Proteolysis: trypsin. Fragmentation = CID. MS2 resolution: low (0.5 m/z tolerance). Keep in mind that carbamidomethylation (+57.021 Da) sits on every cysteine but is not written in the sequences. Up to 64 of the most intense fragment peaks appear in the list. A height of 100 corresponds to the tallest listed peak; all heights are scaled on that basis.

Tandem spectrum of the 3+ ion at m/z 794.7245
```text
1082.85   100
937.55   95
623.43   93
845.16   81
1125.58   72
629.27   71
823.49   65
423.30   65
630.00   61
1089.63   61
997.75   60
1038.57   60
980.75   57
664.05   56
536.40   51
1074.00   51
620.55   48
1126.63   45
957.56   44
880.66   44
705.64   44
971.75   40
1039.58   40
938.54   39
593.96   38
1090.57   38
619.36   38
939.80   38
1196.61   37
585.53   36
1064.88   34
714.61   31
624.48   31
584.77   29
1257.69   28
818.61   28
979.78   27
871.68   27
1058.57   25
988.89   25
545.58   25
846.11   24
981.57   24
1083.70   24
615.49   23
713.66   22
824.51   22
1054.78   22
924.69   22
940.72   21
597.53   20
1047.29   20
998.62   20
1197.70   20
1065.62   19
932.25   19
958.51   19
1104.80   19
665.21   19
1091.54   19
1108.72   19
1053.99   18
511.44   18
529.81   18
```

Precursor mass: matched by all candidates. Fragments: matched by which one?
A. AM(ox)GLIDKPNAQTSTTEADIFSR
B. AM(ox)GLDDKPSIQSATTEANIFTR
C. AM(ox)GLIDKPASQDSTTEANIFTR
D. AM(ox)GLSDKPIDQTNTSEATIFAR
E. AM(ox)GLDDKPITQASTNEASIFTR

Candidate E. The matched b and y ions number 10 for A, 11 for B, 8 for C, 5 for D and 25 for E.

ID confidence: very high, 99%
Annotated peaks:
423.30: y3
536.40: y4
623.43: y5
823.49: y7
937.55: y8
1038.57: y9
1125.58: y10
1196.61: y11
713.66: y13^2
818.61: y15^2
997.75: y18^2
1082.85: y20^2
619.36: b6
957.56: b9
1058.57: b10
529.81: b10^2
593.96: b11^2
1257.69: b12
629.27: b12^2
845.16: b16^2
880.66: b17^2
980.75: b19^2
1104.80: b21^2
871.68: b17-H2O^2
1053.99: b20^2 or y19^2
624.48: y5 iso1
824.51: y7 iso1
938.54: y8 iso1
958.51: b9 iso1
1039.58: y9 iso1
1126.63: y10 iso1
1197.70: y11 iso1